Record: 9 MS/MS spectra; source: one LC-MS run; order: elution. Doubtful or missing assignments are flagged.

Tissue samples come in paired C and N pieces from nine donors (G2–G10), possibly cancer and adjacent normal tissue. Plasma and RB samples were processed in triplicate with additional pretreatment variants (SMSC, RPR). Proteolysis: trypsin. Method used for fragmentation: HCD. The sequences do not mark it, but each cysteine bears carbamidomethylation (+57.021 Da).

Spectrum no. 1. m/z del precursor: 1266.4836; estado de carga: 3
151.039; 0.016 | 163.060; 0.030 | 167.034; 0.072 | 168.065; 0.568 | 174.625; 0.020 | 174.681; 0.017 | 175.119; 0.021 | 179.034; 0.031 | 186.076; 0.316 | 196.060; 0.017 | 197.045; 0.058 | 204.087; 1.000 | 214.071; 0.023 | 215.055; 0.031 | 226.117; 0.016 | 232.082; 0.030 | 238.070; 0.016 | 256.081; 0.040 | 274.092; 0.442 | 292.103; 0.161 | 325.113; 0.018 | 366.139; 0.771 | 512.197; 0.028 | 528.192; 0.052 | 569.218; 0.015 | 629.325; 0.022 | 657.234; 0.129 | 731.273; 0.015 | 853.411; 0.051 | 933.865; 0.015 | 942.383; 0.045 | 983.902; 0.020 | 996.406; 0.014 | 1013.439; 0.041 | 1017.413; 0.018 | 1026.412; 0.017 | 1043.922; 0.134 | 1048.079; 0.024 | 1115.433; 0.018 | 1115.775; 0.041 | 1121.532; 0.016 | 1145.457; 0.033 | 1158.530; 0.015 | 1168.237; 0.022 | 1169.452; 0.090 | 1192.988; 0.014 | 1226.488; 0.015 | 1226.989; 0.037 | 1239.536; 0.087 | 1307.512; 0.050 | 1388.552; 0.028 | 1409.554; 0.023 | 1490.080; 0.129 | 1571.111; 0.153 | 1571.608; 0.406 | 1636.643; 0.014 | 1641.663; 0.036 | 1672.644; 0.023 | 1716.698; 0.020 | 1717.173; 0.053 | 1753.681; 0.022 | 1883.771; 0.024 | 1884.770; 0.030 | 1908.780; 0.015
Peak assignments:
y1	175.119
y7	853.411
y8	1013.439
y10	1239.536
y8-NH3	996.406
ox HexNAc-2H2O	168.065
ox HexNAc-H2O	186.076
ox HexNAc	204.087
ox NeuAc-H2O	274.092
ox NeuAc	292.103
ox HexHexNAc	366.139
ox Hex2HexNAc	528.192
ox HexHexNAcNeuAc	657.234
Y0++	942.383
Y1++	1043.922
Y2++	1145.457
Y3++	1226.488
Y4++	1307.512
Y5++	1388.552
Y0	1883.771
Y3++ 13C	1226.989
Y0 13C	1884.770
Assignment: GPNCSEPECPGNCHLR, glycosylated (about 1914 Da of glycan, composition uncertain), 0.90

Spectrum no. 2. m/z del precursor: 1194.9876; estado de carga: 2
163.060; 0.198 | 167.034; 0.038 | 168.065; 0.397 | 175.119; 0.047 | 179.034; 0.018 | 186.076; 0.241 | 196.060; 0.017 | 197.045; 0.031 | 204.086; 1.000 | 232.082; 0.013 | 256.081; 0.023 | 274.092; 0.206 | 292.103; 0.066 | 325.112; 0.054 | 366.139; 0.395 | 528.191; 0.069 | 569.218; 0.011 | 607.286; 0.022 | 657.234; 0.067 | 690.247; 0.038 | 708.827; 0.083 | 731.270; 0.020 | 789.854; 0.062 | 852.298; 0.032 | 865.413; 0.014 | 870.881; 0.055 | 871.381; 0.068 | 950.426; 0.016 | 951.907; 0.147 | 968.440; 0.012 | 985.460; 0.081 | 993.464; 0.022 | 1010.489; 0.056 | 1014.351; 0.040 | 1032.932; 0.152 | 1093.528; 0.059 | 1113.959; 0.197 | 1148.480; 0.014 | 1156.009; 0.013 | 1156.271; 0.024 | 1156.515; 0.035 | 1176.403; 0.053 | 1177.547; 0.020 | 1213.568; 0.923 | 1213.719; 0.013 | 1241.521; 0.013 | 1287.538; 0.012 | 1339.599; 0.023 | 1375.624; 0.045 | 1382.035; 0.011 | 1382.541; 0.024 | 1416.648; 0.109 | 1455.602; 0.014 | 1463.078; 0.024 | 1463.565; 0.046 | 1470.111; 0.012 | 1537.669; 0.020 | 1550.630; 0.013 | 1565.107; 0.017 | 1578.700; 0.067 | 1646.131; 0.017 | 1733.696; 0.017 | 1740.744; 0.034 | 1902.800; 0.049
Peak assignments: none
Assignment: no peptide assigned

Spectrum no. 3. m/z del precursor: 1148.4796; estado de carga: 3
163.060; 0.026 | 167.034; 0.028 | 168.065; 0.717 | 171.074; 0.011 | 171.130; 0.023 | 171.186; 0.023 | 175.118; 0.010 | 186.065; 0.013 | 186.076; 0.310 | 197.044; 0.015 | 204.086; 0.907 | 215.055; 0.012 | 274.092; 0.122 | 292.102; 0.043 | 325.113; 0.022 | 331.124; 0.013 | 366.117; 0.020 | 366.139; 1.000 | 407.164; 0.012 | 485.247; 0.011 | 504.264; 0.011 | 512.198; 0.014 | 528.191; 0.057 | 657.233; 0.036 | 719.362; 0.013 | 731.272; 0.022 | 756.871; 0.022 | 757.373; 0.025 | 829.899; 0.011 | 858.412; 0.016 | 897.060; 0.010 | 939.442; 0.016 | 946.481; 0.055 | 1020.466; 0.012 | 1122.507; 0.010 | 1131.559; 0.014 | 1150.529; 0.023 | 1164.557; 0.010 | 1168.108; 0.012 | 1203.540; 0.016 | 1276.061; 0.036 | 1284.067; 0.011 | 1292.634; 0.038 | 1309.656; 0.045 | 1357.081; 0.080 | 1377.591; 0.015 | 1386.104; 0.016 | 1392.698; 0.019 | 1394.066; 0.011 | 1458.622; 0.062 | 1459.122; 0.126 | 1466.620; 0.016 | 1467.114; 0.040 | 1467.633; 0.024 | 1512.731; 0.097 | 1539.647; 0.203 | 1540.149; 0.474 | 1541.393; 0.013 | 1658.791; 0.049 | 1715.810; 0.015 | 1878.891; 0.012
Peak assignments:
y4	485.247
y7	757.373
ox HexNAc-2H2O	168.065
ox HexNAc-H2O	186.076
ox HexNAc	204.086
ox HexHexNAc	366.139
ox HexHexNAcFuc	512.198
ox Hex2HexNAc	528.191
Y1++	756.871
Y1+Fuc++	829.899
Y2++	858.412
Y3++	939.442
Y4++	1020.466
Y0	1309.656
Y1	1512.731
Y1+Fuc	1658.791
Y2	1715.810
Assignment: YLYLASNHSNK plus an N-glycan near 2134 Da; its composition is open, 0.90

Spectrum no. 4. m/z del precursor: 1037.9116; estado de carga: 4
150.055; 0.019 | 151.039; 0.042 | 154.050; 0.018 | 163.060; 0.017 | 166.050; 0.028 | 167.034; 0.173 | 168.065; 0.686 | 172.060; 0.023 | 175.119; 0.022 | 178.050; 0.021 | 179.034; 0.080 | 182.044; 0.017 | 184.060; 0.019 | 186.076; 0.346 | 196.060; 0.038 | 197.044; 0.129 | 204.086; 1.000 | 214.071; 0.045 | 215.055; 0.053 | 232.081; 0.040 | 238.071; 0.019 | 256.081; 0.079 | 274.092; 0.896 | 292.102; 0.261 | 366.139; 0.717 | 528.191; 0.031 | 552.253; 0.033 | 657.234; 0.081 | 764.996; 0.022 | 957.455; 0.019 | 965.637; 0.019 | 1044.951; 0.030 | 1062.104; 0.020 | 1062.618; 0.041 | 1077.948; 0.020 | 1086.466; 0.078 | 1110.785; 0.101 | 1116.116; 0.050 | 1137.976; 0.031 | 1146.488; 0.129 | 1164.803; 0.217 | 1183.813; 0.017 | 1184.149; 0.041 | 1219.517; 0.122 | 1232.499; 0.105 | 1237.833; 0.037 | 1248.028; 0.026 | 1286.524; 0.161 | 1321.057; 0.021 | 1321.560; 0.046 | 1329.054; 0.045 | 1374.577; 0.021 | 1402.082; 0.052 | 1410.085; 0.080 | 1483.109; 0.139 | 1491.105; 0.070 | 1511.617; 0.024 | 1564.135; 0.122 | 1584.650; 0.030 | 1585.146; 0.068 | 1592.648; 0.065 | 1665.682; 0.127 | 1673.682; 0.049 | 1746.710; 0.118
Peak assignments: none
Assignment: no confident match

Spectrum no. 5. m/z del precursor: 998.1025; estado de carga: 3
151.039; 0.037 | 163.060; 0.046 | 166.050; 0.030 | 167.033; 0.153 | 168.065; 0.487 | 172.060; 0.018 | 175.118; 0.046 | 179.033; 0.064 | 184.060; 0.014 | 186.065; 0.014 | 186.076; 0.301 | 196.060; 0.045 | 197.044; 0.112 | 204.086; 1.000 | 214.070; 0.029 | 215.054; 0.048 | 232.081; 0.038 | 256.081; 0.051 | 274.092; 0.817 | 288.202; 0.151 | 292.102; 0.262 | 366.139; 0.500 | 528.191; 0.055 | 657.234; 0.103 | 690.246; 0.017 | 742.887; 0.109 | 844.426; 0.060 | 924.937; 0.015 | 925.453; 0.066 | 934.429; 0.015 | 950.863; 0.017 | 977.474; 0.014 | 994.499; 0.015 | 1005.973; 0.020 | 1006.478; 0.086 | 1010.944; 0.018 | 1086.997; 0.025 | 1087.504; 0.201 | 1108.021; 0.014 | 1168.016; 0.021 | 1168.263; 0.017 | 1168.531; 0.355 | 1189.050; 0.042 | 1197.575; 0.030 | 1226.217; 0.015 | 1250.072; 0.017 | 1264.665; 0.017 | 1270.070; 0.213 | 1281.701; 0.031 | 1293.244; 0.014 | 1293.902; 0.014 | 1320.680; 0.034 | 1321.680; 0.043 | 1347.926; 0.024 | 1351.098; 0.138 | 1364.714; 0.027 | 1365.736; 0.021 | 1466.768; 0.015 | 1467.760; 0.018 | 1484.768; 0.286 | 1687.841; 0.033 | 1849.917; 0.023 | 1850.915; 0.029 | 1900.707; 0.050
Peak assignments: none
Assignment: no confident match

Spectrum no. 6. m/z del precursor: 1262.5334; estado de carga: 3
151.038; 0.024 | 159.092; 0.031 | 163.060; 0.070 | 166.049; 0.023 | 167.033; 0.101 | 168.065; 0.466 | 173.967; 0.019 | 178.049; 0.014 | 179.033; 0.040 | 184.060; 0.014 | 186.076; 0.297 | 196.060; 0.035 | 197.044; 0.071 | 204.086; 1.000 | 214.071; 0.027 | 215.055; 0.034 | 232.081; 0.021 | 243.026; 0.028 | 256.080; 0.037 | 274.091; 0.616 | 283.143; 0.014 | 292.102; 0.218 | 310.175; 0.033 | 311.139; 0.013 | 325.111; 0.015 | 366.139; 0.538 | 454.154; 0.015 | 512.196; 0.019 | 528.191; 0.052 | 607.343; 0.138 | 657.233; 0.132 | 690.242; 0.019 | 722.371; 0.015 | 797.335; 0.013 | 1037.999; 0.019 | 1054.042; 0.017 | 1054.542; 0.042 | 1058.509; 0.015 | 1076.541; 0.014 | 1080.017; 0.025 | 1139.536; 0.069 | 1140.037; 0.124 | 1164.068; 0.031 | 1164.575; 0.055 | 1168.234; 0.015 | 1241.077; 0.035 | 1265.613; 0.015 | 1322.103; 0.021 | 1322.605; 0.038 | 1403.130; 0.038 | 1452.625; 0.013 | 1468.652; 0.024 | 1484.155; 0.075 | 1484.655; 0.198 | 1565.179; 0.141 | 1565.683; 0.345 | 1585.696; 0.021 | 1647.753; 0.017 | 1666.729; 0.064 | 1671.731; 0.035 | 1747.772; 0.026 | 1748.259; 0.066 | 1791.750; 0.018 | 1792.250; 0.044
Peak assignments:
y2	310.175
y5	607.343
y6	722.371
b2	311.139
b5	797.335
b11	1468.652
a2	283.143
ox HexNAc-2H2O	168.065
ox HexNAc-H2O	186.076
ox HexNAc	204.086
ox NeuAc-H2O	274.091
ox NeuAc	292.102
ox HexHexNAc	366.139
ox Hex2HexNAc	528.191
ox HexHexNAcNeuAc	657.233
Y0++	1037.999
Y1++	1139.536
Y2++	1241.077
Y3++	1322.103
Y4++	1403.130
Y5++	1484.155
Imm-W	159.092
Y1++ 13C	1140.037
Y3++ 13C	1322.605
Y5++ 13C	1484.655
Assignment: YFWYHNDTLLDPSLYK with an N-glycan of about 1711 Da, composition not settled, 0.90

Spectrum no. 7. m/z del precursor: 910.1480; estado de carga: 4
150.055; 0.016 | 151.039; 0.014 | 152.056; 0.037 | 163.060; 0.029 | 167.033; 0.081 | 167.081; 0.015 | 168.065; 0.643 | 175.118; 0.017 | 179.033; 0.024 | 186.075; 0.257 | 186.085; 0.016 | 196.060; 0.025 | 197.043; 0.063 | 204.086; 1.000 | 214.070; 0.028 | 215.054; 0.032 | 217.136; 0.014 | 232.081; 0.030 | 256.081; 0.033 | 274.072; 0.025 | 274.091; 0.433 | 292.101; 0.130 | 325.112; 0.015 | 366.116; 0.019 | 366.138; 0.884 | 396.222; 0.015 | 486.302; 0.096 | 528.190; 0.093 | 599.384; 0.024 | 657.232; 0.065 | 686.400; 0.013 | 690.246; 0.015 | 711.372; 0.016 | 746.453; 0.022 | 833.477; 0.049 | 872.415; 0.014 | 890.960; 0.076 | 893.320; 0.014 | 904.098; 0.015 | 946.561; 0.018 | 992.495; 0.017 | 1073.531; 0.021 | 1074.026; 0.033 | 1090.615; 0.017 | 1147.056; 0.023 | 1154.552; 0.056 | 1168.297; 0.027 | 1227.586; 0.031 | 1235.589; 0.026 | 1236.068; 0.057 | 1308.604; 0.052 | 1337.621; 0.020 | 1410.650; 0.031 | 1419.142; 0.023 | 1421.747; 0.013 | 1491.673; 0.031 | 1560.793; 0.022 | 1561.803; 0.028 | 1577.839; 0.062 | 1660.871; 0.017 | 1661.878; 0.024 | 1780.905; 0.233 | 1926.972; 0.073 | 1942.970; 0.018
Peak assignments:
y1	175.118
y4	486.302
y5	599.384
y6	746.453
y7	833.477
y8	946.561
y10	1090.615
ox HexNAc-2H2O	168.065
ox HexNAc-H2O	186.075
ox HexNAc	204.086
ox NeuAc-H2O	274.091
ox NeuAc	292.101
ox HexHexNAc	366.138
ox Hex2HexNAc	528.190
ox HexHexNAcNeuAc	657.232
Y2+Fuc++	1073.531
Y1+Fuc	1942.970
Y2+Fuc++ 13C	1074.026
Assignment: M[Oxidation]IENGSLSFLPTLR plus an N-glycan near 2044 Da; its composition is open, 0.90

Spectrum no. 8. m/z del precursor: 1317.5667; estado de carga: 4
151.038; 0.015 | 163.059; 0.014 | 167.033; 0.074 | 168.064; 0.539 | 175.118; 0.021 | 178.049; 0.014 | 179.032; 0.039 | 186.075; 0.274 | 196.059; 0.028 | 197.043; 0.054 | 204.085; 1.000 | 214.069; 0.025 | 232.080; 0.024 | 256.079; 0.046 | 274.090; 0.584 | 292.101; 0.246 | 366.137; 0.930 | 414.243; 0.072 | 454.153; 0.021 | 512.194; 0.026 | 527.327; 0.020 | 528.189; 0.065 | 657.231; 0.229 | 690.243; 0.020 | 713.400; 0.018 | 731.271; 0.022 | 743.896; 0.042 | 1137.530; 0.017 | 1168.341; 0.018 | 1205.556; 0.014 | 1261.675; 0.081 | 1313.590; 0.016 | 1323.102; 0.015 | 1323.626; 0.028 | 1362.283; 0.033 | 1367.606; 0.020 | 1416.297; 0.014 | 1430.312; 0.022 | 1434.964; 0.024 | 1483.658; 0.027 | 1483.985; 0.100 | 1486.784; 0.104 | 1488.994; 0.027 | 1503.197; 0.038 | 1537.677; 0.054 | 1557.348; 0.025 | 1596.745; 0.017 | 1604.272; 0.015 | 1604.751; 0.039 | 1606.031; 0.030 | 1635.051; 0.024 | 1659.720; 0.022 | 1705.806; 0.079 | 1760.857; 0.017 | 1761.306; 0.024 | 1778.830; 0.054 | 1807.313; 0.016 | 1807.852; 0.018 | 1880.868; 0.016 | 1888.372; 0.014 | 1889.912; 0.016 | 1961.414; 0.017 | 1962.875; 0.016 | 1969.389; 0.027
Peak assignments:
y1	175.118
y4	414.243
y5	527.327
y6	713.400
y12	1261.675
y15	1486.784
y15++	743.896
ox HexNAc-2H2O	168.064
ox HexNAc-H2O	186.075
ox HexNAc	204.085
ox NeuAc-H2O	274.090
ox NeuAc	292.101
ox HexHexNAc	366.137
ox HexHexNAcFuc	512.194
ox Hex2HexNAc	528.189
ox HexHexNAcNeuAc	657.231
Y1+++	1137.530
Y1+Fuc++	1778.830
Y2++	1807.313
Y4++	1969.389
Assignment: FN[Glycan:HexNAc4Hex5Fuc1NeuAc1]STLGPSEEQEESWPGAPGGLSHWLPAAR, 0.90
Calculated monoisotopic mass: 5266.2407 Da
Share of listed intensity explained: 78%
Residues whose order the peaks leave open: F1-W15, P16-A18, P19-H24, P27-A29

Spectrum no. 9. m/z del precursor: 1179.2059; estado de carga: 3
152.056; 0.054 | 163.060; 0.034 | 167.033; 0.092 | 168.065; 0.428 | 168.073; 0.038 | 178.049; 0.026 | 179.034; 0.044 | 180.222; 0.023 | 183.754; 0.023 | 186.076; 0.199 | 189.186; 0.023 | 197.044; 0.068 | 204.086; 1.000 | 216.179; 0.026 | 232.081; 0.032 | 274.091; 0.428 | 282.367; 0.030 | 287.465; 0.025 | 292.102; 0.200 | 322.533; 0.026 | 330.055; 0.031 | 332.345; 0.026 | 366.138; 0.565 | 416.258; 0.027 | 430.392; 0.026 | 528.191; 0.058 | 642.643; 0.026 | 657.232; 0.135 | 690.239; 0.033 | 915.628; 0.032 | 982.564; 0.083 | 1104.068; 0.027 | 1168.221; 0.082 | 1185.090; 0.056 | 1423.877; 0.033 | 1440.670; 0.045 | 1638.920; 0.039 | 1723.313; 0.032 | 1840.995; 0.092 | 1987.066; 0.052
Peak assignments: none
Assignment: no peptide assigned